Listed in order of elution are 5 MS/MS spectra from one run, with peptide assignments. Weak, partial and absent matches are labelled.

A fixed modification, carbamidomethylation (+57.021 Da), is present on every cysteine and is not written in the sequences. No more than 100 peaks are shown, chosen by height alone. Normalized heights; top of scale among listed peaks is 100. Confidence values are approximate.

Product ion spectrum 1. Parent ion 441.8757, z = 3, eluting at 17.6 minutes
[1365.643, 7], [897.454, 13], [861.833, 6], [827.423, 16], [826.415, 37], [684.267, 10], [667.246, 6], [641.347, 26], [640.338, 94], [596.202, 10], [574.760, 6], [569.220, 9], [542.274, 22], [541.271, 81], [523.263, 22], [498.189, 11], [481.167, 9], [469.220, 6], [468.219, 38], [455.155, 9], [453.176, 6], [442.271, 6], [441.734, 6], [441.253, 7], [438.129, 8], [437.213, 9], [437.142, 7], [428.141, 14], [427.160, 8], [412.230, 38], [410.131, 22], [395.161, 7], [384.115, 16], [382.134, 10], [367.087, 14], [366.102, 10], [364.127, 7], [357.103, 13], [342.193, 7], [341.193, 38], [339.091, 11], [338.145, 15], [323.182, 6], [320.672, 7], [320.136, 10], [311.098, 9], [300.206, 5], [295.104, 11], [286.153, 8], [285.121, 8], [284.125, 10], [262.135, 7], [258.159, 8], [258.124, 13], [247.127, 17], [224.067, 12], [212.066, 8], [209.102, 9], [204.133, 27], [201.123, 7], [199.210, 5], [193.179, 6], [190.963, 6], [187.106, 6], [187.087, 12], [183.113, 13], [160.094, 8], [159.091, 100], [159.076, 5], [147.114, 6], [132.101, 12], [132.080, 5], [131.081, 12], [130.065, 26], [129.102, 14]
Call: ASNGD[Dehydrated]AWVEAHGK (leaning); alternatively AS[Dehydrated]NGDAWVEAHGK (doubtful)
Protein: Stress-70 protein, mitochondrial (HSPA9, P38646); Protein's organism: Homo sapiens; Observed mass: 1322.605 Da
Peak labels, assuming the first:
y1+: 147.11
y2+: 204.13
y3+: 341.19
y4+: 412.23
y5+: 541.27
y6+: 640.34
y6++: 320.67
y7+: 826.42
y8+: 897.45
b2+: 159.08
b5+: 427.16
b6+: 498.19
b7+: 684.27
y1-H2O+: 129.10
y2-NH3+: 187.11
y3-H2O+: 323.18
y5-H2O+: 523.26
y5-H2O++: 262.14
y11-NH3++: 574.76
b5-NH3+: 410.13
b6-NH3+: 481.17
b7-NH3+: 667.25
a2+: 131.08
internal AH: 209.10
internal AW: 258.12
internal WV-CO: 258.16
internal WV: 286.15
internal EAH-H2O: 320.14
internal EAH: 338.15
internal VEAH: 437.21
W immonium: 159.09
W immonium isotope: 160.09
y3+ isotope: 342.19
y5+ isotope: 542.27
y6+ isotope: 641.35
y7+ isotope: 827.42

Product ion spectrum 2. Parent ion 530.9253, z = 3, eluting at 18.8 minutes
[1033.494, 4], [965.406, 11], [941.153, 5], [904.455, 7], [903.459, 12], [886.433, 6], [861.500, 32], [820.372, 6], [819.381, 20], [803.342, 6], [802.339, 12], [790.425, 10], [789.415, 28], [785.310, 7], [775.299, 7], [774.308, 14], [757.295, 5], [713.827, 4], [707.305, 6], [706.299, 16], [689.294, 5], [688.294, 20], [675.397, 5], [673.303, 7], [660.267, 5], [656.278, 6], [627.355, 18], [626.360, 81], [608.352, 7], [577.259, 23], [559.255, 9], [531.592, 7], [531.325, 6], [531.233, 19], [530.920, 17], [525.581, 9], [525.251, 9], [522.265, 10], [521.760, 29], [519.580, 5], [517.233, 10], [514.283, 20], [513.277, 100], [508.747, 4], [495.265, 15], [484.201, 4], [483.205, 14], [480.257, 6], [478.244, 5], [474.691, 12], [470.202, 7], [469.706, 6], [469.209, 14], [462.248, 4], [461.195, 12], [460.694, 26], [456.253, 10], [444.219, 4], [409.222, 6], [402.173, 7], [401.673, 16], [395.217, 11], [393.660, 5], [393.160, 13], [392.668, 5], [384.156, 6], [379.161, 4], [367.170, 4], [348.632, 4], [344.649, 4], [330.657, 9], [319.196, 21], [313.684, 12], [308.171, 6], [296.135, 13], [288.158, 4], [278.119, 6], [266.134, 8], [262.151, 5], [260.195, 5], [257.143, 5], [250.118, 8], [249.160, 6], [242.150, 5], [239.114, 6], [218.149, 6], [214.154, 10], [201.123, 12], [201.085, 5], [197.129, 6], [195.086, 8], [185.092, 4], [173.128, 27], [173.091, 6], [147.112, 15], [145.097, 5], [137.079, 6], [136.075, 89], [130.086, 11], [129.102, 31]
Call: M[Oxidation]KE[Dehydrated]TAENYLGHTAK (doubtful); alternatively M[Oxidation]KET[Dehydrated]AENYLGHTAK (doubtful); alternatively M[Oxidation]KETAE[Dehydrated]NYLGHTAK (doubtful)
Protein: Stress-70 protein, mitochondrial (HSPA9, P38646); Protein's organism: Homo sapiens; Observed mass: 1589.754 Da
Peak labels, assuming the first:
y1+: 147.11
y2+: 218.15
y3+: 319.20
y4+: 456.25
y5+: 513.28
y5++: 257.14
y6+: 626.36
y6++: 313.68
y7+: 789.42
y7++: 395.22
y8+: 903.46
b5+: 559.26
b6+: 688.29
b6++: 344.65
b7+: 802.34
b7++: 401.67
b8+: 965.41
b8++: 483.21
y1-H2O+: 129.10
y1-NH3+: 130.09
y2-NH3+: 201.12
y5-H2O+: 495.27
y6-H2O+: 608.35
y8-NH3+: 886.43
b4-H2O+: 470.20
b7-NH3+: 785.31
b7-H2O++: 392.67
b7-NH3++: 393.16
b8-NH3++: 474.69
b13-H2O++: 713.83
prec-NH3+++: 525.25
prec+++: 530.92
internal TA-CO: 145.10
internal TA: 173.09
internal GH: 195.09
internal AE: 201.09
internal HT: 239.11
internal GHT: 296.14
internal LGH: 308.17
internal GHTA: 367.17
Y immonium: 136.08
Y immonium isotope: 137.08
b7-NH3++ isotope: 393.66
b7++ isotope: 402.17
y5+ isotope: 514.28
prec-NH3+++ isotope: 525.58
b6+ isotope: 689.29
y7+ isotope: 790.43
b7+ isotope: 803.34
y8+ isotope: 904.46

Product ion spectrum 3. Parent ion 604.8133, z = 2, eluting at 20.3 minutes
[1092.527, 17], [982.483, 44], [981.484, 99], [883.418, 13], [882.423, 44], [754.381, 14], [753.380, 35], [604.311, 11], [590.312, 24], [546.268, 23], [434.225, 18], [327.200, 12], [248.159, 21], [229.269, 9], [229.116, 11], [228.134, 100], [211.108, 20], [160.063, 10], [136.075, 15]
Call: VQVEYK[Formyl]GETK (fairly confident)
Precursor mass error: +3.0 ppm; Intensity explained: 92%; Backbone bonds with an ion: 6 of 9; Observed mass: 1207.612 Da; Residues whose order the peaks leave open: V1-Q2, G7-E8, T9-K10
Peak labels:
y2+: 248.16
y4+: 434.23
y5+: 590.31
y6+: 753.38
y7+: 882.42
y8+: 981.48
b2+: 228.13
b3+: 327.20
y9-NH3+: 1092.53
y9-H2O++: 546.27
b2-NH3+: 211.11
internal VE: 229.12
Y immonium: 136.08
y6+ isotope: 754.38
y8+ isotope: 982.48

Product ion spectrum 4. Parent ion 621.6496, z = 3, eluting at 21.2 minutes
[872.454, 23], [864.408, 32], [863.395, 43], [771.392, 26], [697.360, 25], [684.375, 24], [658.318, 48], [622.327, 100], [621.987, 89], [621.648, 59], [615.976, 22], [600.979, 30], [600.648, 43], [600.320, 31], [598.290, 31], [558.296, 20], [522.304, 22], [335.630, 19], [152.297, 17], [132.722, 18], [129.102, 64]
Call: RETGVDLTKDNM[Oxidation]ALQR (fairly confident)
Precursor mass error: -2.5 ppm; Intensity explained: 27%; Backbone bonds with an ion: 5 of 15; Observed mass: 1861.927 Da; Residues whose order the peaks leave open: R1-D6, N11-R16
Peak labels:
y7+: 863.40
b6+: 658.32
b7+: 771.39
b8+: 872.45
b10++: 558.30
prec-CH4SO+++: 600.32
prec-NH3+++: 615.98

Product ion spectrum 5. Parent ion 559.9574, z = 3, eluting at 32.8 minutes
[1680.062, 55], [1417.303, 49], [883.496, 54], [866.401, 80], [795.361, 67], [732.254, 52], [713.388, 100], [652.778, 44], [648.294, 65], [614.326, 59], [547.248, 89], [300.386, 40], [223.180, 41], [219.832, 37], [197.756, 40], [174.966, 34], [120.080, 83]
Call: ARTTPSVVAFTADGER (fairly confident)
Precursor mass error: +1.3 ppm; Intensity explained: 60%; Backbone bonds with an ion: 6 of 15; Protein: Stress-70 protein, mitochondrial (HSPA9, P38646); Protein's organism: Homo sapiens; Observed mass: 1676.850 Da; Residues whose order the peaks leave open: A1-S6, A12-R16
Peak labels:
y5+: 547.25
y6+: 648.29
y7+: 795.36
y8+: 866.40
b6+: 614.33
b7+: 713.39
b9+: 883.50
F immonium: 120.08

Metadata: The origin of the sample is Homo sapiens. Conditions of this sample: extract: immunoprecipitate, in-gel tryptic digest. The peptides result from digestion with trypsin. Data were collected with HCD fragmentation on Orbitrap Exploris 480.